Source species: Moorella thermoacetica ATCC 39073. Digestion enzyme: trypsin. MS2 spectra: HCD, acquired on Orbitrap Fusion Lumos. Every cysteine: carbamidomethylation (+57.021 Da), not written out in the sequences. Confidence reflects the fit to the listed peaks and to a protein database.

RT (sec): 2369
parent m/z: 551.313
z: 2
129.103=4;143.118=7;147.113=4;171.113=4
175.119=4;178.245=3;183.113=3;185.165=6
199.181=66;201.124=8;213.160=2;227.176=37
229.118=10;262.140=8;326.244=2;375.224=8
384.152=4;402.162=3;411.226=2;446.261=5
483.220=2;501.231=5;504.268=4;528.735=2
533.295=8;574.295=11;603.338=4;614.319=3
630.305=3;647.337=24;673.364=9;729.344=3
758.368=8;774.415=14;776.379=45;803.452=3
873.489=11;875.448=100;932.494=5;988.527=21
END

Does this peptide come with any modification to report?
None to report.

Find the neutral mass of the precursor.
Applying (m/z − 1.00728) × 2 yields 1100.611 Da.

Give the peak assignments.
147.113 = y1 +K; 262.140 = y2 +D; 375.224 = y3 +L; 446.261 = y4 +A; 533.295 = y5 +S; 647.337 = y6 +N; 776.379 = y7 +E; 875.448 = y8 +V; 988.527 = y9 +L; 227.176 = b2 +LL; 326.244 = b3 +V; 129.103 = y1-H2O; 630.305 = y6-NH3; 758.368 = y7-H2O; 199.181 = a2; 185.165 = internal LV-CO; 201.124 = internal VE-CO; 213.160 = internal LV; 229.118 = internal VE; 402.162 = internal ENSA

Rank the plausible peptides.
  LLVENSALDK (confidence 0.99)
Further peaks fit a co-eluting peptide: AVETVVDEIK/2 at m/z 551.80, with 171.113 = b2; 504.268 = y4; 603.338 = y5; 803.452 = y7; 932.494 = y8